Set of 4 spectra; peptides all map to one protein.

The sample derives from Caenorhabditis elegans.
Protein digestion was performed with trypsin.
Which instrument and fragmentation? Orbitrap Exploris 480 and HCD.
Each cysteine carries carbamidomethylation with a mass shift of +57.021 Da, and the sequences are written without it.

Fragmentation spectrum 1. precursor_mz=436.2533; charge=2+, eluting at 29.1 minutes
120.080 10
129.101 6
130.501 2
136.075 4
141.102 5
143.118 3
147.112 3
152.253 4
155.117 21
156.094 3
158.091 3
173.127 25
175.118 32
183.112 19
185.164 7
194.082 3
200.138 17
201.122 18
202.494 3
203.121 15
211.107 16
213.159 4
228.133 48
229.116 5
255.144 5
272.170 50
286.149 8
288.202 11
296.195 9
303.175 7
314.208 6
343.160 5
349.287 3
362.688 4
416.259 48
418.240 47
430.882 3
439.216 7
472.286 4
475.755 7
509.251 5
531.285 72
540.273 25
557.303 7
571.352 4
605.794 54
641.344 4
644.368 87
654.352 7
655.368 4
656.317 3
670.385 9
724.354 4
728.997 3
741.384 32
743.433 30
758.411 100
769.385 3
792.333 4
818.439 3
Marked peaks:
* 175.12 = y(1) +R
* 303.18 = y(2) +Q
* 416.26 = y(3) +I
* 531.29 = y(4) +D
* 644.37 = y(5) +I
* 758.41 = y(6) +N
* 228.13 = b(2) +IN
* 158.09 = y(1)-NH3
* 286.15 = y(2)-NH3
* 741.38 = y(6)-NH3
* 211.11 = b(2)-NH3
* 439.22 = b(4)-NH3
* 200.14 = a(2)
* 201.12 = int(ID-CO)
* 229.12 = int(ID)
* 343.16 = int(NID)
Candidate: INIDIQR (prob. 99%)

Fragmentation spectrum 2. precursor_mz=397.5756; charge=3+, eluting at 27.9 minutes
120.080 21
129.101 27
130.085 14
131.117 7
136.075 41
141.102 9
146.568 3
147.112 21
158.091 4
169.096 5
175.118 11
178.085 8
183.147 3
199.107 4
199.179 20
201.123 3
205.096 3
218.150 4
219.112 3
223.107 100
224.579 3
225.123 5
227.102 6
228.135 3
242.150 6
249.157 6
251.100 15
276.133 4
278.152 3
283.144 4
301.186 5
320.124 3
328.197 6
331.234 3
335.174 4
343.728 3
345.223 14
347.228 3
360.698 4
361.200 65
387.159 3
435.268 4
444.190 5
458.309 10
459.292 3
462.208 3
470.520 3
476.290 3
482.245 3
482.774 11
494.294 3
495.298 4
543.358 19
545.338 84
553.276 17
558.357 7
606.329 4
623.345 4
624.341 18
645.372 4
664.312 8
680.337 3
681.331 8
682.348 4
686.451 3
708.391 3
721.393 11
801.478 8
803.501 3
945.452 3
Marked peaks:
* 147.11 = y(1) +K
* 218.15 = y(2) +A
* 331.23 = y(3) +L
* 459.29 = y(4) +Q
* 558.36 = y(5) +V
* 686.45 = y(6) +K
* 343.73 = y(6) 2+
* 801.48 = y(7) +D
* 482.77 = y(8) 2+ +Y
* 129.10 = y(1)-H2O
* 130.09 = y(1)-NH3
* 201.12 = y(2)-NH3
* 199.18 = a(2)
* 136.08 = immonium Y
Candidate: IIYDKVQLAK (prob. 99%)

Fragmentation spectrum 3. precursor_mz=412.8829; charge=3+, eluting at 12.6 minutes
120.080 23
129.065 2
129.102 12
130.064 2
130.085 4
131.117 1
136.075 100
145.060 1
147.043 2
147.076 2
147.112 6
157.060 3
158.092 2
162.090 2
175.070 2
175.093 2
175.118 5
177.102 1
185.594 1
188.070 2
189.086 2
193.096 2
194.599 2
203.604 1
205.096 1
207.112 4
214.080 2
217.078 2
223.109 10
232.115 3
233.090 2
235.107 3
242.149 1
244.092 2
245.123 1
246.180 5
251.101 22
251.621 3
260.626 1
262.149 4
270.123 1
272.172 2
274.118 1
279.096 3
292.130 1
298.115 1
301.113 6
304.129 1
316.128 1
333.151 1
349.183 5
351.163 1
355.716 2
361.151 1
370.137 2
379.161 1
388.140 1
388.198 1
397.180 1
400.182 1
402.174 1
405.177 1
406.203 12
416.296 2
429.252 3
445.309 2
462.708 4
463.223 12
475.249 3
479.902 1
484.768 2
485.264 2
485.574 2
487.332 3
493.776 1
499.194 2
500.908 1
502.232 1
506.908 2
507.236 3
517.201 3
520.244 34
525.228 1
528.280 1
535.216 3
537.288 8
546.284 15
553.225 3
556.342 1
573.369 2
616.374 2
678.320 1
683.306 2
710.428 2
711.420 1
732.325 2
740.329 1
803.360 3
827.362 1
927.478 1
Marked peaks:
* 147.11 = y(1) +K
* 445.31 = y(4) +GLK
* 573.37 = y(5) +Q
* 710.43 = y(6) +H
* 355.72 = y(6) 2+
* 429.25 = y(7) 2+ +F
* 493.78 = y(8) 2+ +E
* 537.29 = y(9) 2+ +S
* 251.10 = b(2) +YS
* 129.10 = y(1)-H2O
* 130.09 = y(1)-NH3
* 556.34 = y(5)-NH3
* 484.77 = y(8)-H2O 2+
* 485.26 = y(8)-NH3 2+
* 528.28 = y(9)-H2O 2+
* 233.09 = b(2)-H2O
* 223.11 = a(2)
* 120.08 = immonium F
* 136.08 = immonium Y
Candidate: YSEFHQGLKK (prob. 99%)

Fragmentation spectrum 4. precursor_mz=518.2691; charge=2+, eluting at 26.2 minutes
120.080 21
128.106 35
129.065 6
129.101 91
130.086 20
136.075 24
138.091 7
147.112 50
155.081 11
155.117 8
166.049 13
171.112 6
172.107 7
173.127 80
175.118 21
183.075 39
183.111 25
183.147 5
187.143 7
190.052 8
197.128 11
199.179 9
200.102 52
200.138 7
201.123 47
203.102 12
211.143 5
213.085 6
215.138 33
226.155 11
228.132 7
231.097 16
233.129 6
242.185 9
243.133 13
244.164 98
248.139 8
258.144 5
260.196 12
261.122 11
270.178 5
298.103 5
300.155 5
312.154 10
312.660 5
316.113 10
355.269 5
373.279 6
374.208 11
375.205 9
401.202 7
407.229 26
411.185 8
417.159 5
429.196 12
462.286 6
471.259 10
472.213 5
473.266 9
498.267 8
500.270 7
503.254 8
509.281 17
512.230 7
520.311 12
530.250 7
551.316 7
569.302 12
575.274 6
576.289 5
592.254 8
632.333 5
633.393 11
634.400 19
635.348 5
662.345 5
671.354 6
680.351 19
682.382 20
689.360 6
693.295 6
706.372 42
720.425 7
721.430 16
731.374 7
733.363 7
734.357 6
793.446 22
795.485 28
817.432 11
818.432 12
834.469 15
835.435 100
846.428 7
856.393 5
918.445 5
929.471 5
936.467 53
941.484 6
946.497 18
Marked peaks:
* 147.11 = y(1) +K
* 244.16 = y(2) +P
* 407.23 = y(3) +Y
* 520.31 = y(4) +L
* 635.35 = y(5) +D
* 706.37 = y(6) +A
* 936.47 = y(8) +TE
* 201.12 = b(2) +VT
* 401.20 = b(4) +EA
* 129.10 = y(1)-H2O
* 130.09 = y(1)-NH3
* 226.16 = y(2)-H2O
* 689.36 = y(6)-NH3
* 918.45 = y(8)-H2O
* 183.11 = b(2)-H2O
* 312.15 = b(3)-H2O
* 173.13 = a(2)
* 298.10 = int(EAD-H2O)
* 300.16 = int(ADL)
* 316.11 = int(EAD)
* 374.21 = int(LYP)
* 417.16 = int(TEAD)
* 429.20 = int(EADL)
* 136.08 = immonium Y
Candidate: VTEADLYPK (prob. 99%)

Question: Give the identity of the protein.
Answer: SKN-1 Dependent Zygotic transcript (sdz-30, O02297).

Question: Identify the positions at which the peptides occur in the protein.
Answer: VTEADLYPK (70-78), YSEFHQGLKK (286-295), IIYDKVQLAK (399-408), INIDIQR (496-502).

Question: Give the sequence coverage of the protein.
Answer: Coverage by residue: 36 of 544 (7%).